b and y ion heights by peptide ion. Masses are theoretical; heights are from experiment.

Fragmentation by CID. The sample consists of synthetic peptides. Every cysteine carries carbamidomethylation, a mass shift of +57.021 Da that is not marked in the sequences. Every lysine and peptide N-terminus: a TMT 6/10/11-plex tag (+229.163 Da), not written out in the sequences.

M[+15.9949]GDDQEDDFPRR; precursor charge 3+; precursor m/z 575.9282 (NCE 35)
175.12 3 y_1
214.64 4 y_3(2+)
288.17 100 y_4(2+)
345.69 20 y_5(2+)
377.21 1 b_1
403.20 11 y_6(2+)
428.27 3 y_3
467.72 1 y_7(2+)
531.75 25 y_8(2+)
549.25 17 b_3
589.27 13 y_9(2+)
664.28 13 b_4
675.29 3 y_11(2+)
690.37 1 y_5
776.33 8 b_11(2+)
792.34 2 b_5
921.38 2 b_6
1036.41 4 b_7
1151.44 15 b_8

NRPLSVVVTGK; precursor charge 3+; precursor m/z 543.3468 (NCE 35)
188.64 1 y_1(2+)
217.15 1 y_2(2+)
250.66 3 b_2(2+)
267.68 5 y_3(2+)
317.21 2 y_4(2+)
344.21 1 b_1
355.73 2 b_4(2+)
376.28 10 y_1
399.25 10 b_5(2+)
433.30 60 y_2
448.78 40 b_6(2+)
498.31 100 b_7(2+)
500.31 10 b_2
516.34 3 y_8(2+)
547.85 4 b_8(2+)
597.37 6 b_3
598.37 36 b_9(2+)
626.88 6 b_10(2+)
633.41 38 y_4
642.91 3 y_10(2+)
732.48 15 y_5
831.55 3 y_6
896.55 9 b_6
918.58 1 y_7
995.62 8 b_7
1094.69 3 b_8

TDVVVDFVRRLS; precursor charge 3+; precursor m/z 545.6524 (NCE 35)
219.13 3 y_2
266.17 1 y_4(2+)
315.71 2 y_5(2+)
331.22 2 b_1
375.24 4 y_3
389.24 100 y_6(2+)
446.24 53 b_2
496.29 12 y_8(2+)
531.34 14 y_4
595.36 42 y_10(2+)
630.40 3 y_5
644.38 41 b_4
652.87 7 y_11(2+)
708.91 2 b_10(2+)
743.45 9 b_5
777.47 3 y_6
858.48 59 b_6
991.57 2 y_8
1005.55 1 b_7